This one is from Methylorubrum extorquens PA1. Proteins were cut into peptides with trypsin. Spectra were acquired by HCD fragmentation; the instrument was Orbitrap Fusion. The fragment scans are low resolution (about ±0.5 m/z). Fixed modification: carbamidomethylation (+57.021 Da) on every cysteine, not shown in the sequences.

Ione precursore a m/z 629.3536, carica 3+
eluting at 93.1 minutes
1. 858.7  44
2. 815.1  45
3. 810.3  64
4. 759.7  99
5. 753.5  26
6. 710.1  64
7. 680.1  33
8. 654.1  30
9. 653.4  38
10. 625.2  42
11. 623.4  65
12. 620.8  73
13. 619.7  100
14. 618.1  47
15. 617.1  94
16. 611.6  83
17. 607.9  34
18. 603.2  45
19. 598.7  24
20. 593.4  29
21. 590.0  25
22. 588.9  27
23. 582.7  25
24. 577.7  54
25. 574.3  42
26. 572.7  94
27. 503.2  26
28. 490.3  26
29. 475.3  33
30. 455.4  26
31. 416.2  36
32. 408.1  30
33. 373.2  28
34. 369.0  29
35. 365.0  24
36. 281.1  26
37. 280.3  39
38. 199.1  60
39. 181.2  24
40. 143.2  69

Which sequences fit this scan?
AVPTVLAALSEEMASLRK
Confidence in the match: almost certain

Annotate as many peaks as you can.
a2 = 143.2; b4 = 369.0; y3 = 416.2; y4 = 503.2; y16(3+) = 572.7; y5 = 574.3; y10(2+) or b12-H2O(2+) = 582.7; precursor-H2O(3+) = 623.4; y12(2+) = 653.4; y13(2+) = 710.1; y14(2+) = 759.7; y15(2+) = 810.3; y16(2+) = 858.7

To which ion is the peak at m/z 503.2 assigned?
m/z 503.2 is identified as y4, representing the last 4 residues (SLRK), charge 1+.

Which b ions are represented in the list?
b4.

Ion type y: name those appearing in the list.
y3, y4, y5, y12, y13, y14, y15 and y16.

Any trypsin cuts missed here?
n = 1; after R17.